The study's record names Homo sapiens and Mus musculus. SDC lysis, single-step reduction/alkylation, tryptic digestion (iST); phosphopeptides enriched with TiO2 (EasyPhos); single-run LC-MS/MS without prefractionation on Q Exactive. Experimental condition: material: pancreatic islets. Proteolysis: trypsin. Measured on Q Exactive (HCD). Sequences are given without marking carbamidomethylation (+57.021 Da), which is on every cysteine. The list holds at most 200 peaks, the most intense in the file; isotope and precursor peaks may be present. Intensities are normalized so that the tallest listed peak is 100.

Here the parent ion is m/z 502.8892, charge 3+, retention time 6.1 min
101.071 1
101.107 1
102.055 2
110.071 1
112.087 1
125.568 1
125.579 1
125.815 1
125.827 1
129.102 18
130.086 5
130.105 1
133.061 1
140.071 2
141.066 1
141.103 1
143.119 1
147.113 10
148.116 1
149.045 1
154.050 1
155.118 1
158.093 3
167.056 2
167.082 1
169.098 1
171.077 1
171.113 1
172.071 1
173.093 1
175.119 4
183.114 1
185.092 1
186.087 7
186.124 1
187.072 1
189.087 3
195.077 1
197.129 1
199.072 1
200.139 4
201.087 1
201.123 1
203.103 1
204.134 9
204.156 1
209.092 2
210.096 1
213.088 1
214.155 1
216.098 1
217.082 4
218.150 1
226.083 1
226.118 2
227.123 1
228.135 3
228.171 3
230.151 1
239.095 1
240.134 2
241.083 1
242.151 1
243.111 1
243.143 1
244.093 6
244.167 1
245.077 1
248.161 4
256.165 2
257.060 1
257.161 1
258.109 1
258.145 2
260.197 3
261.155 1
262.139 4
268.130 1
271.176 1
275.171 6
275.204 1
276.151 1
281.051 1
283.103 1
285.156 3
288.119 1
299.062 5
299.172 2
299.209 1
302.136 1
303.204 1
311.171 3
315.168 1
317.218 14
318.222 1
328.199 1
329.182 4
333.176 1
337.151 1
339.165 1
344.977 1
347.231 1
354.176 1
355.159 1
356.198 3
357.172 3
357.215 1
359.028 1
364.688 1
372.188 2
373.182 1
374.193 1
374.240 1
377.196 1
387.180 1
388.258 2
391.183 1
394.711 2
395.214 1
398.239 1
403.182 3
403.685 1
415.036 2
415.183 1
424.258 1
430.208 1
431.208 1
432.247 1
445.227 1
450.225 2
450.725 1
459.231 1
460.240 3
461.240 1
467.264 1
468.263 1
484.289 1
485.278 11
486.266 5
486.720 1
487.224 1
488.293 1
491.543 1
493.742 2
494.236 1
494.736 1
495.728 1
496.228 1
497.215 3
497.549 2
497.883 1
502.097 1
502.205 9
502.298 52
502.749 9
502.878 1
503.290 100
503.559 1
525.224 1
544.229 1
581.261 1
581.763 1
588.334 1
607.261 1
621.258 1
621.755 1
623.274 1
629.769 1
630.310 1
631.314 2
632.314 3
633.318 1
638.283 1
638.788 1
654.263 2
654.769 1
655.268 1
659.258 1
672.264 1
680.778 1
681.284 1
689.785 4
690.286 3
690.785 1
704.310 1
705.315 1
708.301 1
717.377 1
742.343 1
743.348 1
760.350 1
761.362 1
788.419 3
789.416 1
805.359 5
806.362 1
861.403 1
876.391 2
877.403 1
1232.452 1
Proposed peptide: KAEEERDEEEDK
Assignment confidence: firm, 98%
Formula: C59H95N17O29; Mass error: -1.6 ppm; Explained intensity: 15%; Bond coverage: 8 of 11; Neutral mass: 1505.646 Da; Order taken from the database: E5-R6, D7-E9
Annotated peaks:
m/z 147.113: y1
m/z 262.139: y2
m/z 391.183: y3
m/z 525.224: y8++
m/z 654.263: y10++
m/z 689.785: y11++
m/z 200.139: b2
m/z 329.182: b3
m/z 372.188: b6++
m/z 680.778: b11++
m/z 129.102: y1-H2O
m/z 130.086: y1-NH3
m/z 183.114: b2-NH3
m/z 311.171: b3-H2O
m/z 672.264: b11-NH3++
m/z 101.107: a1
m/z 497.215: parent-NH3+++
m/z 102.055: imm E
m/z 112.087: imm R-NH3
m/z 130.105: y1-H2O isotope
m/z 148.116: y1 isotope
m/z 497.549: parent-NH3+++ isotope
m/z 497.883: parent-NH3+++ 2nd isotope
m/z 654.769: y10++ isotope
m/z 655.268: y10++ 2nd isotope
m/z 681.284: b11++ isotope
m/z 690.286: y11++ isotope
m/z 690.785: y11++ 2nd isotope
Probably co-isolated: KAPTTDEDK (2+, m/z 502.75): b4 398.239, y5 607.261, y6 708.301, y7 805.359, y8 876.391